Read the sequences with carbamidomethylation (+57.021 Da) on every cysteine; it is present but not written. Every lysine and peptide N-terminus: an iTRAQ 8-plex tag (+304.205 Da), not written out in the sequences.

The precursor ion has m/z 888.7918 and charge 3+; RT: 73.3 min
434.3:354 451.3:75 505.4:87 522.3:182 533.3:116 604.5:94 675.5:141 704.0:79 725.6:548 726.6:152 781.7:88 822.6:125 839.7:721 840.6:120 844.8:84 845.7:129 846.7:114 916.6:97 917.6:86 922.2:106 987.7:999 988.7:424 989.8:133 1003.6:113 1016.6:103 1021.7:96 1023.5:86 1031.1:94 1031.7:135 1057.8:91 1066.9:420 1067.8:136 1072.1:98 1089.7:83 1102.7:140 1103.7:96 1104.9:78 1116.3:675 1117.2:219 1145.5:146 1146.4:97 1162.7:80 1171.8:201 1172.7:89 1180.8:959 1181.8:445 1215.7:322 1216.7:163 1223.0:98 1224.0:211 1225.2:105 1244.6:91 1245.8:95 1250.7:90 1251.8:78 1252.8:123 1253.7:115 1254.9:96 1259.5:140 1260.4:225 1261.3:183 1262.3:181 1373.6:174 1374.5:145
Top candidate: EVAAFAQFGSDLDAATQQLLSR and a sodium ion in place of a proton (+21.982 Da), position not fixed by the fragments - very likely, 90%
Neutral mass: 2663.354 Da
Marked peaks: 987.7 -> y9 | 839.7 -> b13++ | 1116.3 -> y21++ | 725.6 -> b11++ | 988.7 -> y9 iso1 | 1066.9 -> y20++ | 434.3 -> b1 | 1215.7 -> y11 | 1216.7 -> y11 iso1 | 675.5 -> b4 | 1102.7 -> y10 | 845.7 -> y7 | 822.6 -> y15++ or b5 | 1003.6 -> b7-H2O | 922.2 -> y17++ | 916.6 -> y8 | 1021.7 -> b7 | 1103.7 -> y10 iso1 | 1245.8 -> b21++ | 604.5 -> b3 | 1031.1 -> y19++ | 505.4 -> a2

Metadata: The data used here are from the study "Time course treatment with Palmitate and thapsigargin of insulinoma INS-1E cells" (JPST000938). The sample analysed here came from Rattus rattus. Sample details: material: INS-1E insulinoma cells; strain: INS-1E. Digested with trypsin. Fragment spectra were generated by CID and measured on LTQ Orbitrap Velos. Low-resolution MS/MS; allow 0.5 m/z on fragment masses.